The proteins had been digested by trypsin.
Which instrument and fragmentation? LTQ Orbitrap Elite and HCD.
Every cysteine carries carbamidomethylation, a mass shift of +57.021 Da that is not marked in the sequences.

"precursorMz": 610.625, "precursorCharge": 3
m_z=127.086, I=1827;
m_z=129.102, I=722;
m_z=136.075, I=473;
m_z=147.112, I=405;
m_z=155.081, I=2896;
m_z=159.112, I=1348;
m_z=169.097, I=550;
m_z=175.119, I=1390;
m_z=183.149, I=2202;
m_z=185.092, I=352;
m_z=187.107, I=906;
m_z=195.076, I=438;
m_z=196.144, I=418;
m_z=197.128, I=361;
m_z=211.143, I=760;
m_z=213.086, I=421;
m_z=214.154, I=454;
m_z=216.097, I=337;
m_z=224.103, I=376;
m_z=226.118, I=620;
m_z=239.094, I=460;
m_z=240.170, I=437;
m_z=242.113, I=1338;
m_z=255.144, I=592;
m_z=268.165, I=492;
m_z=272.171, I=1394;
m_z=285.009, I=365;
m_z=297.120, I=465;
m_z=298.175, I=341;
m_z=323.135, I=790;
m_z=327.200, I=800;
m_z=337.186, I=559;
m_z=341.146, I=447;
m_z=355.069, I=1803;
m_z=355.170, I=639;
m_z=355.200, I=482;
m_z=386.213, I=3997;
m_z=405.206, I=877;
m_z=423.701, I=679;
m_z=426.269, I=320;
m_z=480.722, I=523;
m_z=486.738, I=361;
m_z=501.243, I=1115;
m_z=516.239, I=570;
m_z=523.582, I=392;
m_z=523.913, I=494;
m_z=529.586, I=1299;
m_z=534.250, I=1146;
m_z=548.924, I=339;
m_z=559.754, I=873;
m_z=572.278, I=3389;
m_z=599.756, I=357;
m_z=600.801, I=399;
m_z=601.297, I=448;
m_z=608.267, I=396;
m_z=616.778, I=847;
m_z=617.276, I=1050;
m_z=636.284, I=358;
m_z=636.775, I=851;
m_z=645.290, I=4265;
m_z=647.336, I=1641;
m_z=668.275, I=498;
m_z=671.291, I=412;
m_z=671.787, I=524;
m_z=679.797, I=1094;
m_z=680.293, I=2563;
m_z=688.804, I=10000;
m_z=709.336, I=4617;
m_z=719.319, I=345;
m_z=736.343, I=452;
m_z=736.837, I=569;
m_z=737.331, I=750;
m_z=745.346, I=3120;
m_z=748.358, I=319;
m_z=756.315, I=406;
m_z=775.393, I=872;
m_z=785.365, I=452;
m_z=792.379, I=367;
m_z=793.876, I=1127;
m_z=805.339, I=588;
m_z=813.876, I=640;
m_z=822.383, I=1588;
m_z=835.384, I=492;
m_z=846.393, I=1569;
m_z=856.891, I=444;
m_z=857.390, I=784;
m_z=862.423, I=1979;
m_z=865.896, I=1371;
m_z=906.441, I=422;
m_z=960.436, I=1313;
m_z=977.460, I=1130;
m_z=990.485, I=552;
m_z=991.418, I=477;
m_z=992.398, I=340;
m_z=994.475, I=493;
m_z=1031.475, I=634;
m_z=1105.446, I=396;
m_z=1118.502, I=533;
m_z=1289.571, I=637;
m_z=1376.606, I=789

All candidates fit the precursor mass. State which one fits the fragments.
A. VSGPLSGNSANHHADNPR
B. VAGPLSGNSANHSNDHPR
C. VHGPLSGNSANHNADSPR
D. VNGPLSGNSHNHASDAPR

A, that is, VSGPLSGNSANHHADNPR.

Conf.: very strong
Fragment annotation: 127.09 int GP-CO, 155.08 int GP, 159.11 a2, 169.10 b2-H2O, 175.12 y1, 183.15 int PL-CO, 187.11 b2, 211.14 int PL, 224.10 int SGP-H2O, 226.12 b3-H2O, 242.11 int SGP, 255.14 y2-NH3, 268.17 int GPL, 272.17 y2, 298.18 int PLS, 355.17 y6(2+), 386.21 y3, 423.70 y7(2+), 480.72 y8(2+), 501.24 y4, 516.24 y9(2+), 529.59 y15(3+), 559.75 y10(2+), 572.28 y5, 608.27 y11-NH3(2+), 616.78 y11(2+), 617.28 y11(2+) iso1, 636.28 y12-H2O(2+), 636.78 y12-NH3(2+), 645.29 y12(2+), 679.80 y13-H2O(2+), 680.29 y13-NH3(2+), 688.80 y13(2+), 709.34 y6, 736.34 y14-H2O(2+), 736.84 y14-NH3(2+), 745.35 y14(2+), 785.37 y15-NH3(2+), 793.88 y15(2+), 813.88 y16-NH3(2+), 822.38 y16(2+), 846.39 y7, 856.89 y17-H2O(2+), 857.39 y17-NH3(2+), 865.90 y17(2+), 960.44 y8, 1031.48 y9, 1118.50 y10, 1289.57 y12, 1376.61 y13